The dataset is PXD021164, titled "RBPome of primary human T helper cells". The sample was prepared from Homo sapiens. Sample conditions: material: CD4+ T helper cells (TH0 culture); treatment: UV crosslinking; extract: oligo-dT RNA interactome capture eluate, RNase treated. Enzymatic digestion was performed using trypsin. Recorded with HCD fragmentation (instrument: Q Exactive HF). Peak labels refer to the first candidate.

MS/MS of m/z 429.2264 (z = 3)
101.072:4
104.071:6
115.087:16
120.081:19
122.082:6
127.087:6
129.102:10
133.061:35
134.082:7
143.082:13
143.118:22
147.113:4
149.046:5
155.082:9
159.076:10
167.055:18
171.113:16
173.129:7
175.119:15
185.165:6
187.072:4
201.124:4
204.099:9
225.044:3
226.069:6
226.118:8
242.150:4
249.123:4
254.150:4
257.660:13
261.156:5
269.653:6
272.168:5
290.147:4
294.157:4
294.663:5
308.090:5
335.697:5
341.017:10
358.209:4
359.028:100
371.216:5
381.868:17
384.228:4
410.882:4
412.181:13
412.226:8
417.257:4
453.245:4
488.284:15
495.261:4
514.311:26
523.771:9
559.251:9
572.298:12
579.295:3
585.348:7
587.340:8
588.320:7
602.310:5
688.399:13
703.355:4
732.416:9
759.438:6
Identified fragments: a2 at 115.087; imm. F at 120.081; b2 at 143.082; y1 at 175.119; APG internal at 226.118; y4 2+ at 257.660; y10 3+ at 381.868; PGAE(+57.02) internal at 412.181; y3 at 417.257; y8 2+ at 495.261; y4 at 514.311; y9 2+ at 523.771; PGAE(+57.02)F internal at 559.251; y10 2+ at 572.298; y5 at 585.348; y6 at 732.416
Best match: AAPGAE(+57.02)FAPNKR
Match probability: 70%
Precursor neutral mass: 1284.657 Da